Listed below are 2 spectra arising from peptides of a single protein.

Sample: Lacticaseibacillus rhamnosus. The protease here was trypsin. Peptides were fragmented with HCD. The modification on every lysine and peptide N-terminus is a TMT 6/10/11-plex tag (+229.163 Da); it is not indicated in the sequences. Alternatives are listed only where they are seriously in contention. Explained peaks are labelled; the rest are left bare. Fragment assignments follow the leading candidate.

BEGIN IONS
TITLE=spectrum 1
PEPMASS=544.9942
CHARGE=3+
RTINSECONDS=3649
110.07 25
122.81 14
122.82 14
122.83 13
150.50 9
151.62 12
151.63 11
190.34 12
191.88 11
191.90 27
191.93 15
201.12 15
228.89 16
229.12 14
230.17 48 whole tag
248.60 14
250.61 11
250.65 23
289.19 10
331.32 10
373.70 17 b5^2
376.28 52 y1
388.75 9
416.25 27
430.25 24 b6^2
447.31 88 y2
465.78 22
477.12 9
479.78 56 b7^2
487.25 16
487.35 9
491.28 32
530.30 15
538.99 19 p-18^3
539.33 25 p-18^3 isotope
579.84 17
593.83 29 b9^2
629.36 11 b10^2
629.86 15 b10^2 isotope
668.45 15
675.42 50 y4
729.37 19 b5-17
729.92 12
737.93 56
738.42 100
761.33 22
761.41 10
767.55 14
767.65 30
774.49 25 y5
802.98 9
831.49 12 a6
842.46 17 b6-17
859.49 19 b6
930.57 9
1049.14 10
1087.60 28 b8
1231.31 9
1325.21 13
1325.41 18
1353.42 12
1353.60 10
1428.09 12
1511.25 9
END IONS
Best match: SRGESIVEVAK
P(correct): 0.99
Other contenders: none

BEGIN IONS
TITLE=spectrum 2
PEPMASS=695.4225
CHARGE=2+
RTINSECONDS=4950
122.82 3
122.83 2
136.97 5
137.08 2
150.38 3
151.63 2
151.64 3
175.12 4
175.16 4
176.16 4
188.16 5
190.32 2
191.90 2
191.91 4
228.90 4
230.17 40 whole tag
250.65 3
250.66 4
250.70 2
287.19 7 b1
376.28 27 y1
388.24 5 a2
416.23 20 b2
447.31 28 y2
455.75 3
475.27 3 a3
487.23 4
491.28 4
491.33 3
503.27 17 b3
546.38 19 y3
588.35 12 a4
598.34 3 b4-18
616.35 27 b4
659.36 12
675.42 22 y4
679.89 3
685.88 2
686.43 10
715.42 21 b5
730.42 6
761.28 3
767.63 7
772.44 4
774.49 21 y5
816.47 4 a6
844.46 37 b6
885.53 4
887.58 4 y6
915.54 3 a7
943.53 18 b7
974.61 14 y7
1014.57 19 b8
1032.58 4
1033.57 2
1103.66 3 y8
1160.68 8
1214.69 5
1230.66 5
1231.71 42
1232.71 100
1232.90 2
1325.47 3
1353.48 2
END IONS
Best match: GESIVEVAK
P(correct): 0.99
Other contenders: none
Likely co-fragmented peptide: SNLDILQNSR (2+, m/z 694.89): y1 175.12, b4 659.36, y6 730.42, b5 772.44, b6 885.53

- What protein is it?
  Transcriptional regulator (BWR10_10585, A0A0D6U5T3).

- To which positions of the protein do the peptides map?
  SRGESIVEVAK (16-26), GESIVEVAK (18-26).

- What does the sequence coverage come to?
  Coverage = 11/129 residues = 9%.